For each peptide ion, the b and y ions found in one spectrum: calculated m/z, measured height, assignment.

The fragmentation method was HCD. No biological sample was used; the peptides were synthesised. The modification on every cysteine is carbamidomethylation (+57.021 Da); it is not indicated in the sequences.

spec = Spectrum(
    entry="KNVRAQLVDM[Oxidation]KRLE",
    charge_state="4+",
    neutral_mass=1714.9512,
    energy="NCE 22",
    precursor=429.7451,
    peaks=[(148.060, 2, "y1"), (346.692, 100, "y5^2"), (405.751, 4, "b7^2"), (417.246, 4, "y3"), (455.285, 2, "b8^2"), (491.945, 6, "y12^3"), (512.799, 73, "b9^2"), (529.959, 37, "y13^3")]
)

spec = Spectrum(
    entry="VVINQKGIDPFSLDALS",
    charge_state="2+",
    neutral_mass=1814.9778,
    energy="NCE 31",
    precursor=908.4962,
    peaks=[(199.144, 100, "b2"), (219.134, 17, "y2"), (312.228, 21, "b3"), (405.198, 4, "y4"), (426.271, 14, "b4"), (484.282, 6, "b9^2"), (532.809, 13, "b10^2"), (554.330, 16, "b5"), (606.343, 10, "b11^2"), (649.859, 20, "b12^2"), (682.425, 10, "b6"), (706.401, 4, "b13^2"), (739.446, 10, "b7"), (763.914, 35, "b14^2"), (799.433, 12, "b15^2"), (849.435, 16, "y8"), (852.530, 43, "b8"), (967.557, 85, "b9"), (1211.678, 16, "b11"), (1262.663, 6, "y12"), (1298.710, 8, "b12"), (1526.821, 4, "b14")]
)

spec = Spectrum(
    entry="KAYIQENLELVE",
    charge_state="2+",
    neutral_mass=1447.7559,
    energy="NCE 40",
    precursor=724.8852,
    peaks=[(148.060, 100, "y1"), (200.139, 15, "b2"), (247.129, 72, "y2"), (363.203, 21, "b3"), (367.198, 6, "b6^2"), (424.219, 9, "b7^2"), (476.287, 40, "b4"), (480.761, 9, "b8^2"), (604.345, 24, "b5"), (733.388, 29, "b6"), (847.431, 63, "b7"), (960.515, 44, "b8"), (1089.557, 61, "b9"), (1202.642, 11, "b10")]
)